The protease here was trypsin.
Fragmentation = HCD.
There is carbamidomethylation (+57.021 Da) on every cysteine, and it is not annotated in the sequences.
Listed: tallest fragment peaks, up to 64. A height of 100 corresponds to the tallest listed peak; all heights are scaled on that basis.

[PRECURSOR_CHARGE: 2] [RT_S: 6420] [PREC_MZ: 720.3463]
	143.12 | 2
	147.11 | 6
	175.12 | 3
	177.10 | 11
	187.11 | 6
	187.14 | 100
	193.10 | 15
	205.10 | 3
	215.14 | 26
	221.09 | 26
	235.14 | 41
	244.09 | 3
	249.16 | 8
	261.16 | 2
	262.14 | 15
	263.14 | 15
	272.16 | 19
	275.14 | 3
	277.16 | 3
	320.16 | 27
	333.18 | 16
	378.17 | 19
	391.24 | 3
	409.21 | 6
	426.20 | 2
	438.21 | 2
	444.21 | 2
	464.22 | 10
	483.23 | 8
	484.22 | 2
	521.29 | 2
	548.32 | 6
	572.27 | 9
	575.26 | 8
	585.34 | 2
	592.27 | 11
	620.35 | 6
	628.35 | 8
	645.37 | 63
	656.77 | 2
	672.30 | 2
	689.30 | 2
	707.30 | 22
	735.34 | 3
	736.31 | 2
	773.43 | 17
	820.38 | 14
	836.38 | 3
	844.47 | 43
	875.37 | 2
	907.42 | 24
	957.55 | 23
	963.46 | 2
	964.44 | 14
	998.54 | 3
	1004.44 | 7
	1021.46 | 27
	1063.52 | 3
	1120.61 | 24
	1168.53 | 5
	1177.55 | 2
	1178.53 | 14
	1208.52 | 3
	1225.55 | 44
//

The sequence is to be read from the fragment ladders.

With a charge of 2+, the precursor at m/z 720.3463 amounts to 1438.678 Da as a neutral molecule.

y ions in order from the C-terminus, measured from water plus a proton (19.018):
y1 147.11: +128.09 = K
y2 262.14: +115.03 = D
y3 333.18: +71.04 = A
y4 464.22: +131.04 = M
y5 592.27: +128.05 = Q
y6 707.30: +115.03 = D
y7 820.38: +113.08 = L/I
y8 907.42: +87.04 = S
y9 1021.46: +114.04 = N
y10 1168.53: +147.07 = F
y11 1225.55: +57.02 = G
Subtracting the last y ion from MH+: 214.14 = maybe L/I + T; order not shown

Take a proton (1.007) as the start and read the b series from the N-terminus:
b2 215.14: +214.13 = maybe L/I + T; order not shown
b3 272.16: +57.02 = G

Together the steps give {214.13}GFNSLDQMADK, with each open stretch written as its mass. Leu and Ile weigh the same, so both are written L.

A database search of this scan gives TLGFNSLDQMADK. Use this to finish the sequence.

214.13 Da is TL, whose residues add up to 214.132.
The whole peptide comes to 1438.676 Da, against 1438.678 measured.

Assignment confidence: 99%
Peak assignments: 187.14 a(2), 1225.55 y(11), 1021.46 y(9), 215.14 b(2), 907.42 y(8), 707.30 y(6), 272.16 b(3), 333.18 y(3), 262.14 y(2), 820.38 y(7), 592.27 y(5), 177.10 internal GF-CO, 464.22 y(4), 1004.44 y(9)-NH3, 147.11 y(1), 1168.53 y(10), 244.09 internal DQ, 1208.52 y(11)-NH3, 205.10 internal GF, 444.21 internal SLDQ
Probable co-eluting peptide: GYVYIAQPPLYR (2+, m/z 720.39): 175.12 y(1), 221.09 b(2), 320.16 b(3), 483.23 b(4), 645.37 y(5), 773.43 y(6), 844.47 y(7), 957.55 y(8), 1120.61 y(9)